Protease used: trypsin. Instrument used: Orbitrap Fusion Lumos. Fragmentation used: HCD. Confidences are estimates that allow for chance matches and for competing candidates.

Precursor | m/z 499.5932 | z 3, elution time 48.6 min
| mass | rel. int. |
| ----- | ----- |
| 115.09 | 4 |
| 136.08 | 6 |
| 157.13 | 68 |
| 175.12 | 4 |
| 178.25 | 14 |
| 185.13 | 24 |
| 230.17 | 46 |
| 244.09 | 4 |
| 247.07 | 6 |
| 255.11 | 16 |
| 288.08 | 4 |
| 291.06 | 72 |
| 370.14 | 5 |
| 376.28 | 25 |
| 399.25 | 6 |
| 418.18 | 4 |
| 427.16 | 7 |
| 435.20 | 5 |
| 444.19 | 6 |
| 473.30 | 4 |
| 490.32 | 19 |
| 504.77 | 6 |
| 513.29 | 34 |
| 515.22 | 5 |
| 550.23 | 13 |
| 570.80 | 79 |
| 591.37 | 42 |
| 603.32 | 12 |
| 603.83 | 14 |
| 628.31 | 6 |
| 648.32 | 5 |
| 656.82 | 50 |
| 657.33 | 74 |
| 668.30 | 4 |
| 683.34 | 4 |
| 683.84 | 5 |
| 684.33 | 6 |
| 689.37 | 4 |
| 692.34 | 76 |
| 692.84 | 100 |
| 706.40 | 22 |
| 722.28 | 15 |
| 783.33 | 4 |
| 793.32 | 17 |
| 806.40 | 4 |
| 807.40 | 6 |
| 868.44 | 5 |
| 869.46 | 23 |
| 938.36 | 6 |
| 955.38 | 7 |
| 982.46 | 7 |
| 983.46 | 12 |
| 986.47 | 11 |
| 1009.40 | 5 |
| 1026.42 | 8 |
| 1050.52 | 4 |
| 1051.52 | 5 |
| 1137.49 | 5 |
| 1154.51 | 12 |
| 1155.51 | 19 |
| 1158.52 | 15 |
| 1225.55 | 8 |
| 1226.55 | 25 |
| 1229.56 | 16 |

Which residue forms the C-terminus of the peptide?
Lysine, i.e. K.

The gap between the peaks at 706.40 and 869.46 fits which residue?
The residue mass of tyrosine (Y) is 163.06, which matches the gap of 163.06.

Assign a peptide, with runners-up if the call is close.
LAGDDRYDTNK[TMT6plex]
Assignment confidence: confident

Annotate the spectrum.
136.08 = immonium Y, 157.13 = a2, 185.13 = b2, 230.17 = whole tag, 244.09 = internal AGD, 288.08 = internal GDD, 376.28 = y1, 435.20 = internal DRY, 444.19 = internal GDDR, 473.30 = y2-NH3, 490.32 = y2, 504.77 = y6-NH3 2+, 513.29 = y6 2+, 550.23 = internal DDRY, 570.80 = y7 2+, 591.37 = y3, 628.31 = b6, 648.32 = y9-NH3 2+, 656.82 = y9 2+, 657.33 = y9 2+ isotope, 683.34 = y10-H2O 2+, 683.84 = y10-NH3 2+, 684.33 = y10-NH3 2+ isotope, 689.37 = y4-NH3, 692.34 = y10 2+, 692.84 = y10 2+ isotope, 706.40 = y4, 869.46 = y5

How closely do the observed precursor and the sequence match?
With a calculated m/z of 499.5896, the error comes to +7.2 ppm.

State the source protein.
Putative cell wall binding repeat 2-containing protein (Dhaf_4483, B8FWI6), residues 214 to 224.

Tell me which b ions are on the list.
b2 and b6.